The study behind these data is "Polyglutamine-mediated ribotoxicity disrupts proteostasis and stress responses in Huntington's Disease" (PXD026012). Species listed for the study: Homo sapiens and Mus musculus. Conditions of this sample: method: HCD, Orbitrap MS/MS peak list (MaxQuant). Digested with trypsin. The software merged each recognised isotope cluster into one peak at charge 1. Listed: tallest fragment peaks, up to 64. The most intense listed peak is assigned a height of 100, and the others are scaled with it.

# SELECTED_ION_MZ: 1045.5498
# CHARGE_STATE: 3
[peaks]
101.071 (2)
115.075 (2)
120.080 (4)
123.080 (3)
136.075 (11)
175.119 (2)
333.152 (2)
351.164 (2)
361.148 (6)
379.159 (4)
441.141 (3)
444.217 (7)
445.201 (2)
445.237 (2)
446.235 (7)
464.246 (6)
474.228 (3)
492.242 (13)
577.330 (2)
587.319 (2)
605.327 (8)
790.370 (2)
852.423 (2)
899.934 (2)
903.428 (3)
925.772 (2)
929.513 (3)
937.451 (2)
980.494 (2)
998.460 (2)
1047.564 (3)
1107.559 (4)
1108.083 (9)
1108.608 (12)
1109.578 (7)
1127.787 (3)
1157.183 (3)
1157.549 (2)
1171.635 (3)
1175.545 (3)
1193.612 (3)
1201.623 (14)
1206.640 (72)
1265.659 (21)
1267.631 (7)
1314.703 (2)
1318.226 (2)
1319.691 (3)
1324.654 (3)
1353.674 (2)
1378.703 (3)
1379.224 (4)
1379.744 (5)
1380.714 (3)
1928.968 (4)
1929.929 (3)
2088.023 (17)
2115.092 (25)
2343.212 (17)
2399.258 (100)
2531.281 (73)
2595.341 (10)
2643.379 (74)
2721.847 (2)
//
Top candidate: GASYLLMGQVEENRGPILPPESFVVLYR - 0.90
Chemical formula: C143H224N36O41S
Precursor error: +0.2 ppm
From protein: Procollagen C-endopeptidase enhancer 1 (Pcolce, Q61398)
Species: Mus musculus
Neutral mass: 3133.628 Da
Order not fixed by the main ion series: G1-Y4, Q9-V10, E11-L18, P20-Y27
Ions assigned: 101.071: a2+ | 120.080: F immonium | 136.075: Y immonium | 175.119: y1+ | 351.164: a4+ | 361.148: b4-H2O+ | 379.159: b4+ | 464.246: a5+ | 474.228: b5-H2O+ | 492.242: b5+ | 577.330: a6+ | 587.319: b6-H2O+ | 605.327: b6+ | 899.934: b17-NH3++ | 903.428: b9-H2O+ | 1109.578: y9+ | 1171.635: y20++ | 1206.640: y10+ | 1265.659: y22++ | 1928.968: b18+ | 2115.092: y18+ | 2399.258: y21+ | 2643.379: y23+